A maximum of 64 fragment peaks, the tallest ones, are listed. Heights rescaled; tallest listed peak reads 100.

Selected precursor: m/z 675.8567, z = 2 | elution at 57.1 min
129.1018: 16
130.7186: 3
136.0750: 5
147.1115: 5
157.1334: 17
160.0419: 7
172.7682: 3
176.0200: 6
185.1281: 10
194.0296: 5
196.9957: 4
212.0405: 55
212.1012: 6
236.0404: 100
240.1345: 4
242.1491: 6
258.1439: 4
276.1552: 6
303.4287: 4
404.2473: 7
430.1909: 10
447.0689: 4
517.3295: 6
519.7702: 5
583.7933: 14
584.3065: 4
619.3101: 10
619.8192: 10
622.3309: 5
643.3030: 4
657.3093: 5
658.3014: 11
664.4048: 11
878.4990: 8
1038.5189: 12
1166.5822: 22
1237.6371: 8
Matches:
1. IAGAC[Carbamidomethyl]DVFIKEK 99%
PTMs: carbamidomethylation on C5
Chemical formula: C60H99N15O18S
Mass error: -1.8 ppm
Explained intensity: 40%
Backbone bonds with an ion: 10 of 11
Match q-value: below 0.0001
From protein: 6-phospho-alpha-glucosidase (BATR1942_01695, A0ABN3Z6S0)
Neutral mass: 1349.699 Da
What each peak is: 129.1018 (y1-H2O+) | 147.1115 (y1+) | 157.1334 (a2+) | 185.1281 (b2+) | 242.1491 (b3+) | 258.1439 (y2-H2O+) | 276.1552 (y2+) | 404.2473 (y3+) | 517.3295 (y4+) | 519.7702 (y8++) | 583.7933 (y10++) | 619.3101 (y11++) | 664.4048 (y5+) | 878.4990 (y7+) | 1038.5189 (y8+) | 1166.5822 (y10+) | 1237.6371 (y11+)

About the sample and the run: Sample origin: Bacillus atrophaeus ATCC 9372. The sample: strain: ATCC 9372; material: spores; extract: SDS-PAGE single band, trypsin digest. Proteolytic enzyme: trypsin. Spectra were acquired on Q Exactive HF.